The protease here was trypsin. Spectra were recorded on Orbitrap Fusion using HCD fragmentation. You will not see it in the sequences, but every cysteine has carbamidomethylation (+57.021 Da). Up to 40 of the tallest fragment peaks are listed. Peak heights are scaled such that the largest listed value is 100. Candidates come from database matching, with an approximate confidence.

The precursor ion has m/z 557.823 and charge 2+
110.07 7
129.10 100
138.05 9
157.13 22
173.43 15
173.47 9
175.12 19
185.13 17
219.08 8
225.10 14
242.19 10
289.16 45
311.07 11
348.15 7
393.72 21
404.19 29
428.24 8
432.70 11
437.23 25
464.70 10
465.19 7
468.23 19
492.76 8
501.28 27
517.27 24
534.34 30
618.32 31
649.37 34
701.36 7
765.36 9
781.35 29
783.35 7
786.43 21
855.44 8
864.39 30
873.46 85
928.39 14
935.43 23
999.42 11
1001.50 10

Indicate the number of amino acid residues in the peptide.
It contains 9 residues.

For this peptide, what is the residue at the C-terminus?
Arginine, i.e. R.

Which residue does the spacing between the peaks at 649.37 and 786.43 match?
The distance between the peaks is 137.06, which fits the residue mass of histidine (H), 137.06.

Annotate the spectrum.
175.12	y1 +R
534.34	y4 +IFV
649.37	y5 +D
786.43	y6 +H
393.72	y6(2+)
873.46	y7 +S
437.23	y7(2+)
501.28	y8(2+) +K
242.19	b2 +IK
855.44	y7-H2O
492.76	y8-NH3(2+)
110.07	Imm-H

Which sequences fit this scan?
{"IKSHDIFVR": "99%"}

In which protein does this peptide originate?
Chaperone protein DnaJ (dnaJ, Q8RH03), residues 270 to 278.